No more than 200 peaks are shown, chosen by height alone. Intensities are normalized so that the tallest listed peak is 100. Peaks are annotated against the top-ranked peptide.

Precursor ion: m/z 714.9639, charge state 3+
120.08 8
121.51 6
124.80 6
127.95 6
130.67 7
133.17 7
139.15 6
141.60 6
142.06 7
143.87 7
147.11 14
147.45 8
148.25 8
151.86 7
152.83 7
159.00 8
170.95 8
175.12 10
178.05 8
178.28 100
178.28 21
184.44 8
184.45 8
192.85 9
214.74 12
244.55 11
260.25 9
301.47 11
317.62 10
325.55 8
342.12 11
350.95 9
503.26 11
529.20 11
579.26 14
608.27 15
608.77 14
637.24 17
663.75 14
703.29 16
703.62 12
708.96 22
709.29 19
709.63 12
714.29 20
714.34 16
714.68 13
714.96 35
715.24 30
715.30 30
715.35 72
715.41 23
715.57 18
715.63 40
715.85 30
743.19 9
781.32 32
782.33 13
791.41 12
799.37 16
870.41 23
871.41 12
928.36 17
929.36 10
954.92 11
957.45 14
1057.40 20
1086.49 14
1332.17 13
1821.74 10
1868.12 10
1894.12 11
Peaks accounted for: precursor³⁺ (714.96); y7 (781.32); precursor³⁺ iso1 (715.30); b9 (870.41); precursor-H2O³⁺ (708.96); y9 (1057.40); precursor-H2O³⁺ iso1 (709.29); y8 (928.36); y11²⁺ (637.24); b8 (799.37); b12²⁺ (608.27); b10 (957.45); b11 (1086.49); y12-H2O²⁺ (663.75); y5 (579.26); y1 (147.11); b12²⁺ iso1 (608.77); y7 iso1 (782.33); b9 iso1 (871.41); precursor-H2O³⁺ iso2 (709.63); y9²⁺ (529.20); y8 iso1 (929.36); imm. F (120.08)
Suggested sequence: DGIHGATFASEEM[Oxidation]SDSSEEK
Estimated confidence: probable, 90%
Other possibilities: none close
Mods: oxidation on M13
Precursor mass error: +0.2 ppm
Matched intensity: 35%
Cleavages seen: 8 of 19
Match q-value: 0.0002
Protein's organism: Bacillus subtilis

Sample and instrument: The sample derives from Bacillus subtilis subsp. subtilis str. 168. Conditions of this sample: strain: 168; material: cells, soluble proteome; treatment: in-cell crosslinking with DSSO; extract: crosslinked peptides enriched by cation exchange and size exclusion chromatography. Proteolytic enzyme: trypsin. Instrument = Orbitrap Fusion Lumos.